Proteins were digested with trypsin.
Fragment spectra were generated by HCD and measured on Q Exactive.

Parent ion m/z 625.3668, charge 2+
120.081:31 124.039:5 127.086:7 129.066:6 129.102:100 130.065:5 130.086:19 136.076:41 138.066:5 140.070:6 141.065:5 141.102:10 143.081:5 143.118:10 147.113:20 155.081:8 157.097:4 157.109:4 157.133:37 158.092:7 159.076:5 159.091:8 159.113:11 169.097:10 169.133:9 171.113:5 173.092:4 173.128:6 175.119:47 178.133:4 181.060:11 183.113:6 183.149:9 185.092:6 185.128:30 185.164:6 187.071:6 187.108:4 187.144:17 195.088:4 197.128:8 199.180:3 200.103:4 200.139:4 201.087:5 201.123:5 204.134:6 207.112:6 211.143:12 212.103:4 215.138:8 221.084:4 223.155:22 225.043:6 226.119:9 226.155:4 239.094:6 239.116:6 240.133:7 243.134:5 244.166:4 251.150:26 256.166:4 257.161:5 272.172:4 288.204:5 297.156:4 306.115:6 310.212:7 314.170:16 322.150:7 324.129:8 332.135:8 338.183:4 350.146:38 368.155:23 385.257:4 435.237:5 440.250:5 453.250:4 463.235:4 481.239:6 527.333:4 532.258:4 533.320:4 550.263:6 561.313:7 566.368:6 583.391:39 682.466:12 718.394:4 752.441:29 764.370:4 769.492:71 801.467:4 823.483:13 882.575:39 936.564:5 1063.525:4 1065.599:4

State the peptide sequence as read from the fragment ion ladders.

For precursor m/z 625.3668 and charge 2+: neutral mass 1248.719 Da.

Reading from the C-terminal end, the y series starts at water plus a proton (19.018):
y1 175.119: +156.101 = R
y2 288.204: +113.085 = L/I
y3 385.257: +97.053 = P
y5 527.333: +142.076 = maybe A + A
y7 752.441: +225.108 = a gap consistent with P + Q
y8 823.483: +71.042 = A
y9 936.564: +113.081 = L/I
y10 1065.599: +129.035 = E
End of the y ladder to MH+: 184.13 = a gap consistent with A + L/I

b-ion series, N-terminus onward, starting at 1.007 (a proton):
b2 185.128: +184.121 = a gap consistent with A + L/I
b3 314.170: +129.042 = E

Reading, N- to C-terminus: [gap 184.121]ELA[gap 225.108][gap 142.076]PLR (unresolved stretches are given as masses). Each L may be isoleucine.

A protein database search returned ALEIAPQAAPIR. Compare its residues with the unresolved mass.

The gap of 184.121 is AL, calculated 184.121.
The gap of 225.108 is PQ, calculated 225.111.
The gap of 142.076 is AA, calculated 142.074.
The peptide's calculated mass is 1248.719 Da.

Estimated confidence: good, 95%
Interpreted peaks: 175.119 -> y_1 | 157.133 -> a_2 | 185.128 -> b_2 | 752.441 -> y_7 | 314.170 -> b_3 | 823.483 -> y_8 | 158.092 -> y_1-17 | 936.564 -> y_9 | 288.204 -> y_2 | 157.109 -> y_1-18 | 1065.599 -> y_10 | 385.257 -> y_3 | 527.333 -> y_5
Apparently also in the isolation window: ETHLSVPLVVR, 2+, precursor 625.37. Ions: 368.155 -> b_3 | 481.239 -> b_4 | 583.391 -> y_5 | 682.466 -> y_6 | 769.492 -> y_7 | 882.575 -> y_8